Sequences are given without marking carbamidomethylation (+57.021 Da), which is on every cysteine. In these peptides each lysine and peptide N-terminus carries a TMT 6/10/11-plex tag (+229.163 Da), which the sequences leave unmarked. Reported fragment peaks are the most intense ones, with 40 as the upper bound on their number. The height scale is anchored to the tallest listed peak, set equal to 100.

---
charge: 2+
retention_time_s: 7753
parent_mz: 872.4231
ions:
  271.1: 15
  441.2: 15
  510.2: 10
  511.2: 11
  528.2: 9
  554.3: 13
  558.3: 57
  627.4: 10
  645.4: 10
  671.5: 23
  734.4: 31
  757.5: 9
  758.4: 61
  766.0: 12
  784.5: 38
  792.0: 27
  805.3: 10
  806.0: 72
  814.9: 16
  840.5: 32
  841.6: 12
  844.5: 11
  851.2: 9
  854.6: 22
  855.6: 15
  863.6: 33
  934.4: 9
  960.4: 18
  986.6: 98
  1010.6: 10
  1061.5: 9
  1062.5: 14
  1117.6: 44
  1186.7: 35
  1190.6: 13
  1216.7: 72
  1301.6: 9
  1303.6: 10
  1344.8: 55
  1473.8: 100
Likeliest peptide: NVDLLSDMVQEHD, high
Mods: only the fixed ones | Formula: C70[13C]4H119N18[15N]O27S | Theoretical neutral mass: 1742.8348 Da | Precursor error: -1.8 ppm | Intensity explained: 75% | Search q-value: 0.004 | Precursor neutral mass: 1742.832 Da
Matched peaks:
y2 271.1
y4 528.2
y5 627.4
y6 758.4
y8 960.4
y10 1186.7
y11 1301.6
b3 558.3
b4 671.5
b5 784.5
b7 986.6
b8 1117.6
b9 1216.7
b10 1344.8
b11 1473.8
b12++ 806.0
y4-H2O 510.2
y4-NH3 511.2
b6-NH3 854.6
prec-H2O++ 863.6
b6-NH3 13C 855.6

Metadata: The analysed material came from Homo sapiens. Experimental condition: run type: fraction series; strain: Jurkat; material: cells; health: T-cell acute lymphoblastic leukemia cell line; time: 4 hours; tmt channels: vehicle (DMSO) x3, ALV1 1 µM, ALV2 1 µM; fraction: 23. Digested with trypsin. Fragmentation was carried out by CID, with Orbitrap Fusion Lumos as the instrument. Fragment tolerance: 0.5 m/z.